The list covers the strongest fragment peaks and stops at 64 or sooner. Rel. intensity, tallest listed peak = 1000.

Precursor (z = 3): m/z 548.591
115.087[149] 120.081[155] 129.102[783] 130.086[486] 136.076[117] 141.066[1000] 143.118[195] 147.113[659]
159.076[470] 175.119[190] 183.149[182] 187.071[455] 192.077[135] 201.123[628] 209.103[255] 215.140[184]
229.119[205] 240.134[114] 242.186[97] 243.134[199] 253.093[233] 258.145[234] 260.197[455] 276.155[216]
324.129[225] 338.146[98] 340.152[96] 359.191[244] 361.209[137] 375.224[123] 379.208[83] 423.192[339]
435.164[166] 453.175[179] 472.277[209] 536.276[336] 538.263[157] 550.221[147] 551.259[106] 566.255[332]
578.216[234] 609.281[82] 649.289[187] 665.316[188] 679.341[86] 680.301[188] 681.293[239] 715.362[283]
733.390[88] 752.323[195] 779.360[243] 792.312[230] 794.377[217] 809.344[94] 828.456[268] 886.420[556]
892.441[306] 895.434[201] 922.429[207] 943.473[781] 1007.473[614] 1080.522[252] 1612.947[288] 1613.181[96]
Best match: ADIEAHDINELM(ox)EK
Confidence: 0.99
Modifications: oxidation on M12
Formula: C68H110N18O27S
Theoretical neutral mass: 1642.7509 Da
Bonds covered: 9 of 13
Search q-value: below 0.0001
Source protein: Cofilin (G4LZY0)
Location: 113-126
Measured neutral mass: 1642.751 Da
Order not shown by the fragments: A1-D2, I3-H6
Peaks accounted for: 129.102 y1-H2O, 130.086 y1-NH3, 147.113 y1, 159.076 a2, 187.071 b2, 258.145 y2-H2O, 276.155 y2, 324.129 internal-AHD, 338.146 internal-EAH, 359.191 y3-CH4SO, 423.192 y3, 453.175 internal-EAHD, 472.277 y4-CH4SO, 536.276 y4, 665.316 y5, 715.362 y6-CH4SO, 752.323 b7, 779.360 y6, 892.441 y7, 943.473 y8-CH4SO, 1007.473 y8

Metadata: Sample source (organism): Schistosoma mansoni. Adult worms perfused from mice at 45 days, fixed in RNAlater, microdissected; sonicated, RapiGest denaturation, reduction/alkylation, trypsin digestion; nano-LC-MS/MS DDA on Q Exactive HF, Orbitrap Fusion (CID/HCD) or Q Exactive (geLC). The sample: material: esophageal fragment; time: adult, 45 days after mouse infection. Digestion of the proteins employed trypsin.